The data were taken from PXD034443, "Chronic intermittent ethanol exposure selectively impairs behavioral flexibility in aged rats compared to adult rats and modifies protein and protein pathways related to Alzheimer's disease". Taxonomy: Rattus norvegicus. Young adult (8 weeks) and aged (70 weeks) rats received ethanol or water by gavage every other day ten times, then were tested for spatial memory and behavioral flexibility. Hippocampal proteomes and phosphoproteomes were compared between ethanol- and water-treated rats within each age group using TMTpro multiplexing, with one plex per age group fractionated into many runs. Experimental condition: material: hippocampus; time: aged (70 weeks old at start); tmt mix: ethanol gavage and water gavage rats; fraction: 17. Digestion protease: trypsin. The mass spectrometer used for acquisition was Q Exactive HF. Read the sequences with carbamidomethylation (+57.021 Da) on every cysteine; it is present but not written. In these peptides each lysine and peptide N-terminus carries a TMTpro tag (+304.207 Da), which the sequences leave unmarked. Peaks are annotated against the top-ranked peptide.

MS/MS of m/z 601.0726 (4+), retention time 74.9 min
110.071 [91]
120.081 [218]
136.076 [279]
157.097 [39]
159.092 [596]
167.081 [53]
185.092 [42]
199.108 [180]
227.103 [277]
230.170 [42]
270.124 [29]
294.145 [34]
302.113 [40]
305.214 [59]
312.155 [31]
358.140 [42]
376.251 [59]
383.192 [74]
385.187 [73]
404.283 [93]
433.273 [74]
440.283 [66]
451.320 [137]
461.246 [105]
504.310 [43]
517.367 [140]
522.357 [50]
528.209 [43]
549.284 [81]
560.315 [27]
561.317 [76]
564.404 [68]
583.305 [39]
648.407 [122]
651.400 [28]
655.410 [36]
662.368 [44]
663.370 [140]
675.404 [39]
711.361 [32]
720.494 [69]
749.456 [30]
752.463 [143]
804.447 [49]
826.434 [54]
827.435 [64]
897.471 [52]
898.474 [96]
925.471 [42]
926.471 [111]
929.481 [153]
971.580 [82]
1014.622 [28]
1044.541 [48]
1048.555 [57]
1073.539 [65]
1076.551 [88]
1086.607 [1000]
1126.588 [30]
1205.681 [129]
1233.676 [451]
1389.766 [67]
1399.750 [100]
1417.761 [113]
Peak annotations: [(110.07, "Imm-H"), (120.08, "Imm-F"), (136.08, "Imm-Y"), (305.21, "cleaved tag"), (404.28, "b1"), (451.32, "y1"), (517.37, "b2"), (648.41, "b3"), (655.41, "y3"), (752.46, "y4")]
ID: VLMYGTELDADHPGFK
Confidence: probable
Mods: only the fixed ones; Molecular formula: C97[13C]14H171N21[15N]4O31S; Calculated monoisotopic mass: 2400.2645 Da; Precursor error: -1.3 ppm; Bonds covered: 6 of 15; Source protein: Tryptophan 5-hydroxylase 2 (Tph2, Q8CGU9); Location: 163-178; Neutral mass: 2400.261 Da; Residues the ladder does not order: Y4-H12, G14-F15